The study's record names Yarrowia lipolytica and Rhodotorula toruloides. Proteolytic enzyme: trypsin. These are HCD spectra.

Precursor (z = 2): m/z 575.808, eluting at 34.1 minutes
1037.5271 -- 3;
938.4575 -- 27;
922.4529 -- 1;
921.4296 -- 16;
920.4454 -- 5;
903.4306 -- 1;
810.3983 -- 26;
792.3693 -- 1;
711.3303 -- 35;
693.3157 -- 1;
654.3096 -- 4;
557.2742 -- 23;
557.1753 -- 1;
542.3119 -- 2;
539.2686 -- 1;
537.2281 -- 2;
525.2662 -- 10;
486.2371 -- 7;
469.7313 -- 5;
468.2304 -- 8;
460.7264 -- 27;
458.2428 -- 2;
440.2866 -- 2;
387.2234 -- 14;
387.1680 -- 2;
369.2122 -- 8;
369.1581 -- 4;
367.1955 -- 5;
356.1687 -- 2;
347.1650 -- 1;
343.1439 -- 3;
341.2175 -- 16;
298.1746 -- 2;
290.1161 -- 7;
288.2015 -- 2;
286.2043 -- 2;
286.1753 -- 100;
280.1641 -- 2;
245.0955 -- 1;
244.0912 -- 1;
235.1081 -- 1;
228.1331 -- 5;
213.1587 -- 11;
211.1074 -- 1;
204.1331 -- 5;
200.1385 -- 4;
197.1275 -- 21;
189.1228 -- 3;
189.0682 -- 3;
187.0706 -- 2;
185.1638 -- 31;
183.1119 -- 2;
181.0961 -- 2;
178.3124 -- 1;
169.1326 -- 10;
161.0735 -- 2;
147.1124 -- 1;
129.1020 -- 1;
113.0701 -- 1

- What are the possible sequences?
  LVQVGEGTYGK (99%)

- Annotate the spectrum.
  129.1020 y1-H2O | 147.1124 y1 | 185.1638 a2 | 187.0706 internal GE | 200.1385 internal VQ-CO | 204.1331 y2 | 213.1587 b2 | 228.1331 internal VQ | 244.0912 internal GEG | 341.2175 b3 | 347.1650 y7-H2O++ | 356.1687 y7++ | 367.1955 y3 | 440.2866 b4 | 460.7264 y9-H2O++ | 469.7313 y9++ | 525.2662 y5 | 654.3096 y6 | 693.3157 y7-H2O | 711.3303 y7 | 810.3983 y8 | 920.4454 y9-H2O | 921.4296 y9-NH3 | 938.4575 y9 | 1037.5271 y10

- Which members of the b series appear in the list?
  b2, b3 and b4.